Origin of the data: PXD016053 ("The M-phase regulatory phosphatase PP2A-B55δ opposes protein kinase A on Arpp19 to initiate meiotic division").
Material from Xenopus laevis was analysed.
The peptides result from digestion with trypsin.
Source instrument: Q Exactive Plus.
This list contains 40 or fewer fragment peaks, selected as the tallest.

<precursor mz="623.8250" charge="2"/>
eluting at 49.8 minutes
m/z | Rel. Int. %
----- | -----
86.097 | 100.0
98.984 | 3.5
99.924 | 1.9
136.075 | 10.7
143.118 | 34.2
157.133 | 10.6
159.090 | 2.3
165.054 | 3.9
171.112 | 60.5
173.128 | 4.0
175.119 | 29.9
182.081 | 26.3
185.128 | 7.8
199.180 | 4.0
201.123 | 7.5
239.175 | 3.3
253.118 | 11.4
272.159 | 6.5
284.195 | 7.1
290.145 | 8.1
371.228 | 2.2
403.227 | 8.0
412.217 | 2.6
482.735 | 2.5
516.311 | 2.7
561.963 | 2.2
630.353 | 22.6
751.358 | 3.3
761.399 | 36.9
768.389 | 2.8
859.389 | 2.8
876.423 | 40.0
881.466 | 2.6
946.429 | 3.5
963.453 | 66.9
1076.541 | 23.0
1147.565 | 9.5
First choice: VALSN[Deamidated]MNLIDR [0.99]
Modifications: deamidation on N5; Formula: C52H91N15O18S; Calculated mass: 1245.6387 Da; Backbone bonds with an ion: 10 of 10; Stretches of unproven order: none
Assigned peaks: y1 175.119, y2 290.145, y3 403.227, y4 516.311, y5 630.353, y6 761.399, y7 876.423, y8 963.453, y9 1076.541, y10 1147.565, b2 171.112, b3 284.195, b4 371.228, y7-NH3 859.389, y8-NH3 946.429, a2 143.118, AL-CO internal 157.133, LS-CO internal 173.128, AL internal 185.128, LS internal 201.123, ALS internal 272.159, immonium L/I 86.097